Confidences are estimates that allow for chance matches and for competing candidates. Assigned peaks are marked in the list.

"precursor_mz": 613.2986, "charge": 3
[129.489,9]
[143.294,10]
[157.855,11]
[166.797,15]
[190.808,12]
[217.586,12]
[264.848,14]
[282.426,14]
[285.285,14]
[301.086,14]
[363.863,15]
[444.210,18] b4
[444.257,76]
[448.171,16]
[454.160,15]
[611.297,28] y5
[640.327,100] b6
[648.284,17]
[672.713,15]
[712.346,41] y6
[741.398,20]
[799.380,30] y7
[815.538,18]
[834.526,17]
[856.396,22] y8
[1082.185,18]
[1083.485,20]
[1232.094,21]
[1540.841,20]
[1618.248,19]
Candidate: AKDEPVVENGSTFSETK, probable
PTMs: none; Theoretical neutral mass: 1836.8741 Da; Precursor error: -0.1 ppm; Cleavages seen: 6 of 16; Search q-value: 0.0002; Precursor neutral mass: 1836.874 Da

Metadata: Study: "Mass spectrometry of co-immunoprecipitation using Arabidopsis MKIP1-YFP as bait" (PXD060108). The sample was taken from Arabidopsis thaliana. Conditions of this sample: strain: Col-0; extract: anti-YFP co-immunoprecipitate. Cleaved with trypsin. Data acquired on Q Exactive. Multiply charged fragments may be listed at their singly charged m/z, since the data were charge-deconvoluted.